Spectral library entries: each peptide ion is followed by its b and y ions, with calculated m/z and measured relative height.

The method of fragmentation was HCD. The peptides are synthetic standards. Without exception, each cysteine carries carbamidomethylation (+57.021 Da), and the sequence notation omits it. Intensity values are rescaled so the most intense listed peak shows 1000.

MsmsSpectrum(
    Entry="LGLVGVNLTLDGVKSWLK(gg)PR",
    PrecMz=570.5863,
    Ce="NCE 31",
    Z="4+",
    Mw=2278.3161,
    MZ=[171.113, 272.172, 284.197, 383.265, 440.287, 514.310, 514.804, 539.355, 564.338, 592.849, 627.394, 650.362, 653.398, 706.904, 757.428, 766.482, 813.473, 813.970, 870.991, 900.505, 949.036, 1028.600, 1299.717],
    relInt=[150, 290, 210, 90, 100, 220, 200, 120, 60, 530, 160, 1000, 210, 1000, 990, 100, 180, 150, 280, 470, 230, 140, 50],
    ion=["b2", "y2", "b3", "b4", "b5", "y3", "y7²⁺", "b6", "y8²⁺", "y9²⁺", "y4", "y10²⁺", "b7", "y11²⁺", "y12²⁺", "b8", "y5", "y13²⁺", "y14²⁺", "y6", "y16²⁺", "y7", "y10"]
)

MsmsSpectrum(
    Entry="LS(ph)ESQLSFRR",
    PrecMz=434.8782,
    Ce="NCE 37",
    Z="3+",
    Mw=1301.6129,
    MZ=[175.119, 283.164, 331.220, 339.706, 403.735, 447.251, 511.773, 565.320, 678.405, 806.463],
    relInt=[900, 100, 40, 190, 160, 1000, 300, 180, 130, 40],
    ion=["y1", "y4²⁺", "y2", "y5²⁺", "y6²⁺", "y7²⁺", "y8²⁺", "y4", "y5", "y6"]
)

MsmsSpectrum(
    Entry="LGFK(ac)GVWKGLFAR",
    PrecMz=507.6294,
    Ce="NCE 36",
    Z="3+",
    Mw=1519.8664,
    MZ=[171.113, 175.119, 246.156, 273.158, 318.181, 346.216, 393.224, 439.256, 488.790, 506.309, 517.301, 545.308, 563.330, 602.353, 644.377, 675.888, 691.425, 704.398, 877.504, 976.573, 1033.594, 1203.700],
    relInt=[100, 160, 60, 20, 170, 50, 150, 70, 40, 80, 190, 20, 1000, 470, 10, 140, 510, 410, 790, 170, 720, 110],
    ion=["b2", "y1", "y2", "b5²⁺", "b3", "y6²⁺", "y3", "y7²⁺", "y8²⁺", "y4", "y9²⁺", "b5", "y5", "y10²⁺", "b6", "y11²⁺", "y6", "y12²⁺", "y7", "y8", "y9", "y10"]
)

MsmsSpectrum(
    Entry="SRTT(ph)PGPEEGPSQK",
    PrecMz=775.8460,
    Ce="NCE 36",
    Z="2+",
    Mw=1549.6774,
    MZ=[147.113, 244.140, 275.171, 345.188, 362.203, 459.256, 516.278, 526.202, 645.320, 680.276, 871.416, 906.372, 928.437, 1025.490, 1035.414, 1092.436],
    relInt=[160, 110, 100, 110, 70, 190, 390, 270, 170, 90, 210, 80, 100, 1000, 120, 140],
    ion=["y1", "b2", "y2", "b3", "y3", "y4", "y5", "b4", "y6", "b6", "y8", "b8", "y9", "y10", "b9", "b10"]
)

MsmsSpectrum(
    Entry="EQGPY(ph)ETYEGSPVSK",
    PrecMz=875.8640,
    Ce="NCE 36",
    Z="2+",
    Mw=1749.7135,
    MZ=[147.113, 234.145, 258.108, 333.213, 430.266, 517.298, 574.320, 703.362, 718.803, 747.313, 866.425, 967.473, 1096.516, 1339.545, 1493.620],
    relInt=[190, 710, 30, 50, 1000, 110, 460, 280, 310, 90, 310, 310, 170, 30, 30],
    ion=["y1", "y2", "b2", "y3", "y4", "y5", "y6", "y7", "y12²⁺", "y13²⁺", "y8", "y9", "y10", "y11", "y13"]
)

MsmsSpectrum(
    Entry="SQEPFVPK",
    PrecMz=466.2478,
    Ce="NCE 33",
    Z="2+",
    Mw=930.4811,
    MZ=[147.113, 216.098, 244.166, 294.181, 343.234, 345.140, 490.302, 587.355, 716.398],
    relInt=[140, 500, 1000, 60, 110, 80, 30, 290, 130],
    ion=["y1", "b2", "y2", "y5²⁺", "y3", "b3", "y4", "y5", "y6"]
)

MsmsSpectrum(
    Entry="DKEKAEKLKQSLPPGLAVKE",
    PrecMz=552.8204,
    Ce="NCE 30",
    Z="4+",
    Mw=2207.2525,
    MZ=[148.060, 223.634, 244.129, 276.155, 280.176, 357.213, 373.172, 375.224, 405.740, 415.224, 422.919, 429.242, 446.261, 466.937, 471.766, 499.287, 501.267, 531.638, 535.814, 550.646, 559.345, 572.304, 588.340, 599.843, 612.019, 616.366, 633.874, 643.359, 699.901, 713.419, 748.428, 810.472, 825.465, 882.007, 917.525],
    relInt=[90, 10, 40, 140, 20, 120, 40, 70, 1000, 20, 10, 20, 160, 310, 20, 490, 20, 70, 10, 60, 40, 10, 40, 30, 10, 160, 20, 50, 500, 460, 30, 200, 70, 10, 20],
    ion=["y1", "y4²⁺", "b2", "y2", "y5²⁺", "y7²⁺", "b3", "y3", "y8²⁺", "b7²⁺", "y12³⁺", "b11³⁺", "y4", "b12³⁺", "b8²⁺", "b13³⁺", "b4", "b14³⁺", "b9²⁺", "b15³⁺", "y5", "b5", "b16³⁺", "b10²⁺", "b17³⁺", "y6", "y12²⁺", "b11²⁺", "b12²⁺", "y7", "b13²⁺", "y8", "b15²⁺", "b16²⁺", "b17²⁺"]
)

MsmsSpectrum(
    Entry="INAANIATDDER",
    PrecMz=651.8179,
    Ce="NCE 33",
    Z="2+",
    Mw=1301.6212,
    MZ=[175.119, 228.134, 299.171, 304.162, 370.208, 419.188, 467.217, 484.251, 534.215, 597.336, 635.263, 706.300, 819.384, 933.427, 1004.464, 1075.501, 1189.544],
    relInt=[110, 680, 500, 540, 110, 140, 160, 110, 60, 50, 290, 1000, 340, 560, 420, 670, 110],
    ion=["y1", "b2", "b3", "y2", "b4", "y3", "y8²⁺", "b5", "y4", "b6", "y5", "y6", "y7", "y8", "y9", "y10", "y11"]
)